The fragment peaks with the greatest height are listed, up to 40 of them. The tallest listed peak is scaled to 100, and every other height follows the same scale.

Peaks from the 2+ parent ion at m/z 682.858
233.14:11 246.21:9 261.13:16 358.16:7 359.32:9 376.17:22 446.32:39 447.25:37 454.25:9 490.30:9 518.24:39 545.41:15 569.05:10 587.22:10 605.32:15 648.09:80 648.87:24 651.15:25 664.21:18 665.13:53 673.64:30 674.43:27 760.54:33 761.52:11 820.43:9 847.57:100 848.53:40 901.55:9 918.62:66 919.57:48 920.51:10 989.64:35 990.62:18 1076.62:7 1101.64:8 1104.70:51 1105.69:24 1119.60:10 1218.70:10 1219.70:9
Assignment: M(ox)LDAASSQVSIVK (confidence 0.99)
Mods: oxidation on M1
Explained intensity: 63%
Bond coverage: 10 of 12
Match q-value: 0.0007
Observed mass: 1363.701 Da
Order not shown by the fragments: M1-L2, S7-Q8
Fragment matches:
233.14 11 a2
246.21 9 y2
261.13 16 b2
358.16 7 b3-18
359.32 9 y3
376.17 22 b3
446.32 39 y4
447.25 37 none
454.25 9 none
490.30 9 a5
518.24 39 b5
545.41 15 y5
569.05 10 none
587.22 10 b6-18
605.32 15 b6
648.09 80 none
648.87 24 none
651.15 25 none
664.21 18 none
665.13 53 none
673.64 30 none
674.43 27 none
760.54 33 y7
761.52 11 y7 13C
820.43 9 b8
847.57 100 y8
848.53 40 y8 13C
901.55 9 y9-17 or b9-18
918.62 66 y9
919.57 48 none
920.51 10 none
989.64 35 y10
990.62 18 y10 13C
1076.62 7 none
1101.64 8 b11-18
1104.70 51 y11
1105.69 24 y11 13C
1119.60 10 b11
1218.70 10 b12
1219.70 9 b12 13C

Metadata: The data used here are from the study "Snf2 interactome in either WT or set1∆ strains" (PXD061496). The material is from Saccharomyces cerevisiae. Recorded for this sample: material: Snf2-GFP affinity purification; extract: GFP nanobody pull-down, in-gel trypsin digest. Peptides were produced with trypsin as the protease. Tandem mass spectra were obtained on Orbitrap Fusion. The fragment scans are low resolution (about ±0.5 m/z).